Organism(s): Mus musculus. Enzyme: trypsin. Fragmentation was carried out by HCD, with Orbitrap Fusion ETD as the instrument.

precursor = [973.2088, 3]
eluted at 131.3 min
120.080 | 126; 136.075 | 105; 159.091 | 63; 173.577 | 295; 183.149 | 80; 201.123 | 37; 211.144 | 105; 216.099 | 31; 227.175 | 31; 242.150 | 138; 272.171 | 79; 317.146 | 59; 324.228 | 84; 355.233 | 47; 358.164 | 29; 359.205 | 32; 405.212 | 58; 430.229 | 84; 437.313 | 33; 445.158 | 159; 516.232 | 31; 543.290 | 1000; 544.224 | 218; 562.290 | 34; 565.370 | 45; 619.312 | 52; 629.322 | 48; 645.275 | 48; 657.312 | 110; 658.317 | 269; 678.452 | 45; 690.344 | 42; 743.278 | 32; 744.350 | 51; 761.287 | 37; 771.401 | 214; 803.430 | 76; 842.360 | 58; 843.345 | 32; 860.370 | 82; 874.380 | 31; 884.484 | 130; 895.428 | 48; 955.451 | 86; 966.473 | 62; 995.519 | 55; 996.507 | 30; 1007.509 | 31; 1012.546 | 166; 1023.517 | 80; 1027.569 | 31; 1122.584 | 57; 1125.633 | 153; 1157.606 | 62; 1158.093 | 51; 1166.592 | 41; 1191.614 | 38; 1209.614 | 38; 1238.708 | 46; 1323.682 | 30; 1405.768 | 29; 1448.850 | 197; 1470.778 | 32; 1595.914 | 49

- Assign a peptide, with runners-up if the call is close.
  {"LQYVDALGYVSLFPLLLQLLDPSSPR": "almost certain"}

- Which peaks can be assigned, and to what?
  y2 272.17, y3 359.21, y5 543.29, y6 658.32, y7 771.40, y8 884.48, y9 1012.55, y10 1125.63, y11 1238.71, y13 1448.85, y14 1595.91, b2 242.15, b3 405.21, b5 619.31, b6 690.34, b7 803.43, b9 1023.52, b10 1122.58, b11 1209.61, y9-NH3 995.52, b11-H2O 1191.61, internal PL-CO 183.15, internal SL 201.12, internal PL 211.14, internal LL 227.18, internal PLL 324.23, internal LLQ 355.23, internal PLLL 437.31, internal PLLLQ 565.37, internal PLLLQL 678.45, imm F 120.08, imm Y 136.08

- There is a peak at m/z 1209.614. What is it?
  m/z 1209.614 is identified as b11, representing the first 11 residues (LQYVDALGYVS), charge 1+.

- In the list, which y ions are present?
  y2, y3, y5, y6, y7, y8, y9, y10, y11, y13 and y14.